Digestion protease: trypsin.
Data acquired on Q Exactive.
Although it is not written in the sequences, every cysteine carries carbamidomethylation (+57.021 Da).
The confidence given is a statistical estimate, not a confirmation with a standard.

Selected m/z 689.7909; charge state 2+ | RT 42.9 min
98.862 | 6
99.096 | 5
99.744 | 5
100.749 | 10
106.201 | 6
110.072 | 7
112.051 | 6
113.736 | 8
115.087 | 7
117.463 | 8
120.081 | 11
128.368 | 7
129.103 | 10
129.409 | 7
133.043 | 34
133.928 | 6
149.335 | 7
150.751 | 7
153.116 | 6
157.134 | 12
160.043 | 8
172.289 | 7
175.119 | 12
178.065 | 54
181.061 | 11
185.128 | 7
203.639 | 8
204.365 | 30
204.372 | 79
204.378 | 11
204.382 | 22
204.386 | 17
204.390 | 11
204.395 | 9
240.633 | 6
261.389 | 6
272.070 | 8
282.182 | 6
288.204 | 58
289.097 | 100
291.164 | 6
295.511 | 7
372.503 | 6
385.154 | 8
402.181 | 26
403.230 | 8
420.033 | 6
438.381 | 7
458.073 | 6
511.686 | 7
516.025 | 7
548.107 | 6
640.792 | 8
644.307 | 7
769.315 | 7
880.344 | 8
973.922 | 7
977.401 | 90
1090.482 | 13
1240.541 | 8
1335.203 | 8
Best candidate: CQLPCDSDDIR
Probability correct: 99%
Other contenders: none
PTMs: only the fixed ones
Theoretical neutral mass: 1377.5653 Da
Error: +1.4 ppm
Intensity explained: 40%
Cleavages seen: 6 of 10
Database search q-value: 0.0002
Peak annotations: 175.119 is y1+, 288.204 is y2+, 403.230 is y3+, 880.344 is y7+, 977.401 is y8+, 1090.482 is y9+, 289.097 is b2+, 402.181 is b3+, 272.070 is b2-NH3+, 385.154 is b3-NH3+, 133.043 is a1+